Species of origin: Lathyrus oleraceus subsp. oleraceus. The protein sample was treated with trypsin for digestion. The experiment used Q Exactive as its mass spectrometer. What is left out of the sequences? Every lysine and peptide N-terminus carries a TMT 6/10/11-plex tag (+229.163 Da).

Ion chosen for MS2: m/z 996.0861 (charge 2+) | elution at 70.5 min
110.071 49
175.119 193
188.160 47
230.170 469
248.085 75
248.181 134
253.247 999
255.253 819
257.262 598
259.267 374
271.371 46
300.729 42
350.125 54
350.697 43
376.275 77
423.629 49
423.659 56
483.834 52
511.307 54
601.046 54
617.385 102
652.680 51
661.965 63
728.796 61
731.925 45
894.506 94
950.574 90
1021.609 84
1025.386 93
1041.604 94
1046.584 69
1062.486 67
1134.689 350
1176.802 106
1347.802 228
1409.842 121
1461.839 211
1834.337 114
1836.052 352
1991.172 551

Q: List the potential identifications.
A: SKFEALVNNLIER, 0.99

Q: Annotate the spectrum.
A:
ion	m/z
y1	175.119
cleaved tag	230.170
b7(2+)	617.385
b4	950.574
b5	1021.609
y9	1041.604
b6	1134.689
b8	1347.802
b9	1461.839
parent	1991.172

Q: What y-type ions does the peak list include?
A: y1 and y9.